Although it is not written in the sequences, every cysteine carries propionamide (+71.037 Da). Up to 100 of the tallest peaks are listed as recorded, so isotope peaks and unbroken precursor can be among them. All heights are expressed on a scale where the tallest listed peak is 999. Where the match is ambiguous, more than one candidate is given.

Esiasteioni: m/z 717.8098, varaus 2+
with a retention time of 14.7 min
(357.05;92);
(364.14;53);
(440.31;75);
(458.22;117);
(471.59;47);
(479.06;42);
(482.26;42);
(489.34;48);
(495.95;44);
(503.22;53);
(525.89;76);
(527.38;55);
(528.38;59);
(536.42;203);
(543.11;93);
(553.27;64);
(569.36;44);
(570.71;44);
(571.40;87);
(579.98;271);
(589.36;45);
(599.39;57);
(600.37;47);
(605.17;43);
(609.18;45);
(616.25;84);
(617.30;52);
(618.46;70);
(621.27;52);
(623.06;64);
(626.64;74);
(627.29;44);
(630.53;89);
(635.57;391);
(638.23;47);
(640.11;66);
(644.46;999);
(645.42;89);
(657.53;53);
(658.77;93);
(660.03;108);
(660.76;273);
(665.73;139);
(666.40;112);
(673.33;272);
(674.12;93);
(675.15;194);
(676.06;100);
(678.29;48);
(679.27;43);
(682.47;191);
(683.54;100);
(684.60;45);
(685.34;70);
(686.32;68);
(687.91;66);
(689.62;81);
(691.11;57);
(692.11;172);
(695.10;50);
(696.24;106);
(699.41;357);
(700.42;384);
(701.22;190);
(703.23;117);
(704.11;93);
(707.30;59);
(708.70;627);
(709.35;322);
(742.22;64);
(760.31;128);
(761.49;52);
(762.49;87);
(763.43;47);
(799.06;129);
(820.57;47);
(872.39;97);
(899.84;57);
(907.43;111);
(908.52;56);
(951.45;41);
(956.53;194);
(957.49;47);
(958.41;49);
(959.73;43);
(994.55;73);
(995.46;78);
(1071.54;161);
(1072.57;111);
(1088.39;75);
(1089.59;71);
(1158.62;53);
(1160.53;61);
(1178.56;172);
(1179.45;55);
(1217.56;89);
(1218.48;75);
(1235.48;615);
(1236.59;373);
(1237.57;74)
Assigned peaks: y(3) at 364.14; b(6) at 528.38; b(11)++ at 536.42; b(12)++ at 579.98; y(5) at 616.25; b(13)++ at 644.46; y(6) at 673.33; y(13)++ at 682.47; precursor-H2O++ at 708.70; y(7)-H2O at 742.22; y(7) at 760.31; y(7) iso1 at 761.49; b(8) at 762.49; b(8) iso1 at 763.43; y(8) at 907.43; y(8) iso1 at 908.52; b(10) at 956.53; b(10) iso1 at 957.49; b(11) at 1071.54; b(11) iso1 at 1072.57; b(12) at 1158.62; y(11)-H2O at 1160.53; y(11) at 1178.56; y(11) iso1 at 1179.45; y(12)-H2O at 1217.56; y(12)-H2O iso1 at 1218.48; y(12) at 1235.48; y(12) iso1 at 1236.59
First choice: AKGPSSFSGHDSEE, near certain, 99%
Mods: none
Elemental formula: C59H87N17O25
Precursor mass error: -0.6 ppm
Bond coverage: 11 of 13
Measured neutral mass: 1433.605 Da
Order taken from the database: P4-S6

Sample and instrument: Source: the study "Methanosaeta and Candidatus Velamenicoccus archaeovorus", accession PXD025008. Sample conditions: run type: fraction series; organism: Methanosaeta and Candidatus Velamenicoccus archaeovorus (enrichment culture); material: cells; medium: methanogenic medium with limonene as carbon source; extract: 10 000 S pellet (10kS cells); fraction: gel slice 10. Protease: trypsin. Mass spectrometer: LTQ Orbitrap Velos. Fragmentation method: CID. The fragment scans are low resolution (about ±0.5 m/z).